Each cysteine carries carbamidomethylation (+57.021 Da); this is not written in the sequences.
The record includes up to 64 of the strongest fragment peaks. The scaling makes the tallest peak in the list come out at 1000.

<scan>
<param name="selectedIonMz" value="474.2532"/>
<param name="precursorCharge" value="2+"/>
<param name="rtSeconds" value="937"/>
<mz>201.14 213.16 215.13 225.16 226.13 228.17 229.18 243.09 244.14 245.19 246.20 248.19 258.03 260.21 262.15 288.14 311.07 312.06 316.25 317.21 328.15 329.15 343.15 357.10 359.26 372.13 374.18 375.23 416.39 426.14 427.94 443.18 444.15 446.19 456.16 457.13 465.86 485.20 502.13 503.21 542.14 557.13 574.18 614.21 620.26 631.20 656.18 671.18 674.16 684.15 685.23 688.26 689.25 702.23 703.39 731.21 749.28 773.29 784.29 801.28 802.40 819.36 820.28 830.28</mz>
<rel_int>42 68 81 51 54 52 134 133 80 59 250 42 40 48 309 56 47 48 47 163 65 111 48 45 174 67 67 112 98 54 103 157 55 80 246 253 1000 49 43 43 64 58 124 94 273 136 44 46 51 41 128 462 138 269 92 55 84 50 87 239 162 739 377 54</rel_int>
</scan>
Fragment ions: 228.17: y(2)-H2O, 243.09: b(2)-NH3, 246.20: y(2), 317.21: y(3), 357.10: b(3)-NH3, 374.18: b(3), 446.19: y(4), 485.20: b(4)-NH3, 502.13: b(4), 557.13: y(5)-NH3, 574.18: y(5), 614.21: b(5)-NH3, 631.20: b(5), 671.18: y(6)-NH3, 684.15: b(6)-H2O, 685.23: b(6)-NH3, 688.26: y(6), 689.25: y(6) 13C, 702.23: b(6), 703.39: b(6) 13C, 773.29: a(7), 784.29: b(7)-NH3, 801.28: b(7), 819.36: y(7), 820.28: y(7) 13C
Candidates, best first:
- KMNQEAVK 99%
Modifications: none
Chemical formula: C39H70N12O13S
Bond coverage: 7 of 7
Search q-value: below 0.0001
Species: Bacillus subtilis
Precursor neutral mass: 946.492 Da
Order taken from the database: none

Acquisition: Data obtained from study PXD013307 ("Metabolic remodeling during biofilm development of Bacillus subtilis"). The sample derives from Bacillus subtilis subsp. subtilis NCIB 3610 = ATCC 6051 = DSM 10. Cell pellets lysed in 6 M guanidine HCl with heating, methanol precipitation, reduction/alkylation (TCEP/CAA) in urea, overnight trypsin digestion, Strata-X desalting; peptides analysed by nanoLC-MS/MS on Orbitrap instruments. Experimental condition: strain: NCIB 3610; material: pellicle biofilm cells; time: 28 h. Proteolytic enzyme: trypsin. The method of fragmentation was HCD. MS2 resolution: low (0.5 m/z tolerance).